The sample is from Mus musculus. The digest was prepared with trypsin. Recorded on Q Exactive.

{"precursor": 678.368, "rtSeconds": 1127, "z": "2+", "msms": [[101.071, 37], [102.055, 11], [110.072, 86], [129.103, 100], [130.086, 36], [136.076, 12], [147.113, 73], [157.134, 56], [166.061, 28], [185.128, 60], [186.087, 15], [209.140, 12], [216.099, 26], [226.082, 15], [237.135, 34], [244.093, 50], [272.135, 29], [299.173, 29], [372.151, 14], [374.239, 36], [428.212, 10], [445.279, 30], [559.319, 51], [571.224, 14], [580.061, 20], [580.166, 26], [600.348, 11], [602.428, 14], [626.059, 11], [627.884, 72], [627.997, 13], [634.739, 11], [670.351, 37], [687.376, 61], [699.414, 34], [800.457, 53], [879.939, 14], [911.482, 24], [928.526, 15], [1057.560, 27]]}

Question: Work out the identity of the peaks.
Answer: 147.113 y(1) +K, 374.239 y(4) +GGL, 445.279 y(5) +A, 559.319 y(6) +N, 687.376 y(7) +Q, 800.457 y(8) +I, 928.526 y(9) +Q, 1057.560 y(10) +E, 185.128 b(2) +LA, 299.173 b(3) +N, 428.212 b(4) +E, 129.103 y(1)-18, 130.086 y(1)-17, 670.351 y(7)-17, 911.482 y(9)-17, 157.134 a(2), 186.087 int AN, 216.099 int NE-28, 226.082 int NE-18, 244.093 int NE, 372.151 int NEQ, 101.071 imm Q, 102.055 imm E

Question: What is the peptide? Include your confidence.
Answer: LANEQIQNAGGLK
Match confidence: secure

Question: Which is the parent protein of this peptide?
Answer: Anthrax toxin receptor 2 (Antxr2, Q6DFX2), residues 126 to 138.

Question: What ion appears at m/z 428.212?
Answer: m/z 428.212 is b(4): the first 4 residues (LANE), charge 1+.

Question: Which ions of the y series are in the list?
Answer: y1, y4, y5, y6, y7, y8, y9 and y10.